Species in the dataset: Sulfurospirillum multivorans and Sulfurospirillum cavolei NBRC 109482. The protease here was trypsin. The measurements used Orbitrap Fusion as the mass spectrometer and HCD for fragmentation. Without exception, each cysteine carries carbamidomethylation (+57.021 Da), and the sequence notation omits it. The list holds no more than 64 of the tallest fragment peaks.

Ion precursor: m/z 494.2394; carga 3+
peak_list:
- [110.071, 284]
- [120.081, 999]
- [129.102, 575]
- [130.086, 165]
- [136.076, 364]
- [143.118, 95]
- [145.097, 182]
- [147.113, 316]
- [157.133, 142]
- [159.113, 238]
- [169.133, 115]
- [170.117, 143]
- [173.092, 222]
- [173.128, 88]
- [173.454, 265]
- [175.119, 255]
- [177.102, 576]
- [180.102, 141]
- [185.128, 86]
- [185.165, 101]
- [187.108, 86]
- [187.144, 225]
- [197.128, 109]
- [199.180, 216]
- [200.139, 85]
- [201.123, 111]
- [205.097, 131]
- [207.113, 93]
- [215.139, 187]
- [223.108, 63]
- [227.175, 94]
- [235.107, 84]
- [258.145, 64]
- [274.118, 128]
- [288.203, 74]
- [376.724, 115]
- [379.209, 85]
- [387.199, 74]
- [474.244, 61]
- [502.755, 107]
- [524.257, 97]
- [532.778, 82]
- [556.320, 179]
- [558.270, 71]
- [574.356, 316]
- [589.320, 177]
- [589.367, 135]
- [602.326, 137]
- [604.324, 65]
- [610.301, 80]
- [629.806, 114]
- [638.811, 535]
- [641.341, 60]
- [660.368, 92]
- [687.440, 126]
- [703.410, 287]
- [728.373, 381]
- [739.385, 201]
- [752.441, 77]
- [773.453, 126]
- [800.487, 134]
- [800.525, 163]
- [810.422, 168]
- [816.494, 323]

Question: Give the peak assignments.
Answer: y1 +R = 175.119, y2 +L = 288.203, y5 +AEN = 602.326, y6 +H = 739.385, y7 +A = 810.422, y8++ +H = 474.244, y9++ +G = 502.755, y11++ +SQ = 610.301, y12++ +G = 638.811, b2 +GF = 205.097, y10-NH3++ = 558.270, y12-H2O++ = 629.806, a2 = 177.102, imm H = 110.071, imm F = 120.081

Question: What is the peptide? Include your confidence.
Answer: GFGSQGHAHAENLR
Probability correct: 0.99

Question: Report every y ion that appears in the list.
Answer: y1, y2, y5, y6, y7, y8, y9, y11 and y12.

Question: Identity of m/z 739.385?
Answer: The identity of the m/z 739.385 peak is y6: the last 6 residues (HAENLR), charge 1+.